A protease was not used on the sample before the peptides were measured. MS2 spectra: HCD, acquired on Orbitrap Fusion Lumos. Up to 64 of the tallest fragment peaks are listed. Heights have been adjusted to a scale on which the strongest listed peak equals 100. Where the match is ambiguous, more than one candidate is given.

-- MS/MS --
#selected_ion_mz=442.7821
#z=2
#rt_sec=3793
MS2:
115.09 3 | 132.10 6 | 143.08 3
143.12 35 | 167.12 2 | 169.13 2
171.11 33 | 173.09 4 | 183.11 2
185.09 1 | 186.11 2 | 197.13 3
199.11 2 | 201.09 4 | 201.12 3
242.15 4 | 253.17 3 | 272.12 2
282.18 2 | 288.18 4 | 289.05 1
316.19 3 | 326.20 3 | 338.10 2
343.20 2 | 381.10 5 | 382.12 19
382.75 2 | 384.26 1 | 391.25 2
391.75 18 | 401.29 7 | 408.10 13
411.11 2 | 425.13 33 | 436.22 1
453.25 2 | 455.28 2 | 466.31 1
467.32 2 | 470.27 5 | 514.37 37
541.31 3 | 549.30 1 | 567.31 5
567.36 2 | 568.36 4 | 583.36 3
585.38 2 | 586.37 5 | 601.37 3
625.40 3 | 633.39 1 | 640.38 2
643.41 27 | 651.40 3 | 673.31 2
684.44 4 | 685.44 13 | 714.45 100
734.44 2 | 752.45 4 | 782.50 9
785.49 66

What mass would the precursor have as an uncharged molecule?
Take the m/z, subtract 1.00728, multiply what remains by 2, and you get 883.550 Da.

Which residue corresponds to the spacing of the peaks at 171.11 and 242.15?
The gap equals 71.04 and corresponds to alanine (A), which has a residue mass of 71.04.

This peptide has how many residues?
A total of 8 residues.

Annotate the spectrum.
115.09 [int AA-CO]; 132.10 [y1]; 143.08 [int AA]; 143.12 [a2]; 171.11 [b2]; 173.09 [int AE-CO]; 201.09 [int AE]; 242.15 [b3]; 272.12 [int AAE]; 384.26 [y3-NH3]; 401.29 [y3]; 470.27 [int AEIR]; 514.37 [y4]; 625.40 [y5-H2O]; 640.38 [b6]; 643.41 [y5]; 714.45 [y6]; 785.49 [y7]

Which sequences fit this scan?
VAAEIRII, probability 99%
Further peaks fit a co-eluting peptide: TPVRLPSI/2 at m/z 441.77, with 199.11 [b2]; 316.19 [y3]; 567.36 [b5]; 585.38 [y5]; 684.44 [y6]